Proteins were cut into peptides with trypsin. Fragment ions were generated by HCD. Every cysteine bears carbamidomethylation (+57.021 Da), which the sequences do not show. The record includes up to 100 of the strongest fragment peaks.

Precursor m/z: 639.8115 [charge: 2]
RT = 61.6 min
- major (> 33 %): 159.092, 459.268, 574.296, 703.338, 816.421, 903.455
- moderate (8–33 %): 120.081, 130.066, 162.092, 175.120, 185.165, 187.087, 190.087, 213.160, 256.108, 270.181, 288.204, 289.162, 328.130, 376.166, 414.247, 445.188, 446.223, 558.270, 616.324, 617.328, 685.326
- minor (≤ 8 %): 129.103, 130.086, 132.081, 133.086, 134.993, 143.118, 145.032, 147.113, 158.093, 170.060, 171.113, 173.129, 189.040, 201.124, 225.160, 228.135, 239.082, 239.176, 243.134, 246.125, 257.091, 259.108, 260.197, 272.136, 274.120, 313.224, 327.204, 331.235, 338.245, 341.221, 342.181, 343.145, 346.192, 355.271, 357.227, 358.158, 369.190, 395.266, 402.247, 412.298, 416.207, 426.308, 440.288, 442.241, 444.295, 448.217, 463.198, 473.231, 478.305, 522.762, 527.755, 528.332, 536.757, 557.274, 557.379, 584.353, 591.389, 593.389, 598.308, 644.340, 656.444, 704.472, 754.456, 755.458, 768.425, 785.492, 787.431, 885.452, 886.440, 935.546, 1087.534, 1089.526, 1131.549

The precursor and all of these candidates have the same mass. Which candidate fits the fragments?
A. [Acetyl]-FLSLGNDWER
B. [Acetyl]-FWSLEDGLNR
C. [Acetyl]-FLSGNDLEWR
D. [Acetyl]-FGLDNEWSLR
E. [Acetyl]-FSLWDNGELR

(B)
Matched b and y ions stand at 3 for A, 12 for B, 3 for C, 4 for D and 5 for E.

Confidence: confident
Peaks accounted for: 175.120 [y1+ +R], 289.162 [y2+ +N], 402.247 [y3+ +L], 459.268 [y4+ +G], 574.296 [y5+ +D], 703.338 [y6+ +E], 816.421 [y7+ +L], 903.455 [y8+ +S], 1089.526 [y9+ +W], 190.087 [b1+ +[Acetyl]-F], 376.166 [b2+ +W], 463.198 [b3+ +S], 158.093 [y1-NH3+], 272.136 [y2-NH3+], 442.241 [y4-NH3+], 557.274 [y5-NH3+], 685.326 [y6-H2O+], 885.452 [y8-H2O+], 536.757 [y9-NH3++], 358.158 [b2-H2O+], 445.188 [b3-H2O+], 558.270 [b4-H2O+], 162.092 [a1+], 143.118 [internal-GL-CO], 171.113 [internal-GL], 173.129 [internal-SL-CO], 201.124 [internal-SL], 228.135 [internal-LN], 243.134 [internal-LE], 246.125 [internal-WS-CO], 256.108 [internal-WS-H2O], 274.120 [internal-WS], 120.081 [immonium F], 159.092 [immonium W]